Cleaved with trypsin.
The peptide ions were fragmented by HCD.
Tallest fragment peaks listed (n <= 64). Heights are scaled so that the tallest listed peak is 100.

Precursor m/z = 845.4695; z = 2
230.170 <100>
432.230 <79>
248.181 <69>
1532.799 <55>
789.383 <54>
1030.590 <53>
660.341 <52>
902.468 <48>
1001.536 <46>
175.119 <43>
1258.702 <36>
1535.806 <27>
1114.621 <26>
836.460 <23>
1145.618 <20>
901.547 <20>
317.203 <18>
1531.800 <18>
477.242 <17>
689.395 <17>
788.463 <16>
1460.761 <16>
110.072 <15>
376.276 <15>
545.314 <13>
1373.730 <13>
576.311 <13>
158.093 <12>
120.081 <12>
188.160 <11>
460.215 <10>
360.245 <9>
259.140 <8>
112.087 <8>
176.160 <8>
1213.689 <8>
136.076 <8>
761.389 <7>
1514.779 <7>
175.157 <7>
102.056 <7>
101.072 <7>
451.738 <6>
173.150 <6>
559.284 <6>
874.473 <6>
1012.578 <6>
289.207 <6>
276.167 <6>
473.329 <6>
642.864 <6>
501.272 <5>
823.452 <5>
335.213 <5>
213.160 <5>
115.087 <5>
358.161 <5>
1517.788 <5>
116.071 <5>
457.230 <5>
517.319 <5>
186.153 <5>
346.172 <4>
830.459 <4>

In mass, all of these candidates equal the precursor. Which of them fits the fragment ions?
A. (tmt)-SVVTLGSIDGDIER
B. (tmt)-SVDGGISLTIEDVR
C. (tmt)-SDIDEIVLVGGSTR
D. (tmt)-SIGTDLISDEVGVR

C, namely (tmt)-SDIDEIVLVGGSTR. The b and y ion matches total 3 for A, 3 for B, 20 for C and 5 for D.

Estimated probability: 0.99
Peak assignments: y1 = 175.12; y2 = 276.17; y5 = 477.24; y6 = 576.31; y7 = 689.40; y8 = 788.46; y9 = 901.55; y10 = 1030.59; y11 = 1145.62; y12 = 1258.70; y13 = 1373.73; b1 = 317.20; b2 = 432.23; b3 = 545.31; b4 = 660.34; b5 = 789.38; b6 = 902.47; b7 = 1001.54; b8 = 1114.62; b9 = 1213.69; y1-NH3 = 158.09; y2-NH3 = 259.14; y3-NH3 = 346.17; y5-NH3 = 460.22; y6-NH3 = 559.28; y10-H2O = 1012.58; a1 = 289.21; a3 = 517.32; a5 = 761.39; a6 = 874.47; parent-H2O++ = 836.46; internal IV = 213.16; internal IDE = 358.16; internal DEIV = 457.23; imm E = 102.06; imm R-NH3 = 112.09; intact tag = 230.17